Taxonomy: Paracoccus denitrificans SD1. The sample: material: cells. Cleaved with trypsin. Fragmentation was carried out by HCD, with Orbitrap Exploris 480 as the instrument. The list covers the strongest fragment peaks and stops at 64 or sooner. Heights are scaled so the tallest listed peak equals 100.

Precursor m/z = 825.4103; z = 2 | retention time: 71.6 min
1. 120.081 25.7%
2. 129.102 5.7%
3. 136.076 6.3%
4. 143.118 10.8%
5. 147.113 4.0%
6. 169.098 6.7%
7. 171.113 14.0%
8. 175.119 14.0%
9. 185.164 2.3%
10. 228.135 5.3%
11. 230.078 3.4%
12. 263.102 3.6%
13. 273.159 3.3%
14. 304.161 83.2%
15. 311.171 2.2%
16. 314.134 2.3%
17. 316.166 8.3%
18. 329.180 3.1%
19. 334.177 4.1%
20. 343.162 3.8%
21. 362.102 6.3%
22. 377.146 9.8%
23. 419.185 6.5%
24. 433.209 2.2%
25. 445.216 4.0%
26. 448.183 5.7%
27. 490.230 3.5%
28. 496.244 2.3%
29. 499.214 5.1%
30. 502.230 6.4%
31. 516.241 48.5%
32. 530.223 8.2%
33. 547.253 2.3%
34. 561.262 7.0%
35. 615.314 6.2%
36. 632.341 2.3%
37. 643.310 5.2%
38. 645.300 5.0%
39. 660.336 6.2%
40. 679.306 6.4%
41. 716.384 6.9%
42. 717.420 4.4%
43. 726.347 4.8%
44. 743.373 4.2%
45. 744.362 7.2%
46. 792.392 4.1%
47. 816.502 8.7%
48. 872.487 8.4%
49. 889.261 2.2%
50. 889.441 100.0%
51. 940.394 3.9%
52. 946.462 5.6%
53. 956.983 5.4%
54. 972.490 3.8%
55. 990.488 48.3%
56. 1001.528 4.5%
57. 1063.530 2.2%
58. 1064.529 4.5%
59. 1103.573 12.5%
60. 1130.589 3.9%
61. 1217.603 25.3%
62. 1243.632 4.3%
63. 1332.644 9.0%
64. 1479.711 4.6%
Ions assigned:
120.081,F immonium
136.076,Y immonium
143.118,a2
171.113,b2
175.119,y1
228.135,internal NL
230.078,internal DN
263.102,internal FD
304.161,y2
311.171,internal NLT-H2O
329.180,internal NLT
343.162,internal DNL
377.146,internal FDN
419.185,y3
433.209,b4
448.183,internal AFDN
490.230,internal FDNL
499.214,y4-NH3
516.241,y4
530.223,b5-NH3
547.253,b5
632.341,a6
643.310,b6-NH3
660.336,b6
679.306,y5
743.373,b7-H2O
744.362,b7-NH3
792.392,y6
889.441,y7
990.488,y8
1103.573,y9
1332.644,y11
1479.711,y12
Best hit: VAFDNLTPLYPN[+0.9840]ER
Certainty: secure
PTMs: deamidation on N12
Elemental formula: C75H112N18O24
Calculated monoisotopic mass: 1648.8097 Da
Matched intensity: 73%
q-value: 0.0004
Measured neutral mass: 1648.806 Da
Order not fixed by the main ion series: V1-A2